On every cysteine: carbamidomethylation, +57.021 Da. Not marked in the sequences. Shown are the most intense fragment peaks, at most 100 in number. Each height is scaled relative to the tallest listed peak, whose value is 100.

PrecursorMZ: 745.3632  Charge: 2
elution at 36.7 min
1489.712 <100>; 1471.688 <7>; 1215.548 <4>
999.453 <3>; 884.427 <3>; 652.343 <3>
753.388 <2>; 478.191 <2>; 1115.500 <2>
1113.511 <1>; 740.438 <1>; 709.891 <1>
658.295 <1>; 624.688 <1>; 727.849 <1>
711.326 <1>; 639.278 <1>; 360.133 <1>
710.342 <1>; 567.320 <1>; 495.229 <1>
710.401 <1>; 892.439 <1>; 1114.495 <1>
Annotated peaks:
ion	m/z
y5	652.343
y6	753.388
y7	884.427
y8	999.453
y9	1113.511
b11^2+	658.295
parent	1489.712
Best match: KFTNDMTSYNIR - fairly high
Molecular formula: C64H100N18O21S | Monoisotopic mass: 1488.7031 Da | Cleavages seen: 6 of 11 | Protein: TonB-linked outer membrane protein, SusC/RagA family (SAMN05444388_11091, A0A1M5SQC9) | Position in protein: 700-711 | Taxon: Flavobacterium johnsoniae | Measured neutral mass: 1488.712 Da

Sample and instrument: Species: Flavobacterium johnsoniae. The sample: medium: CYE medium. The proteins had been digested by trypsin. Which instrument? timsTOF Pro.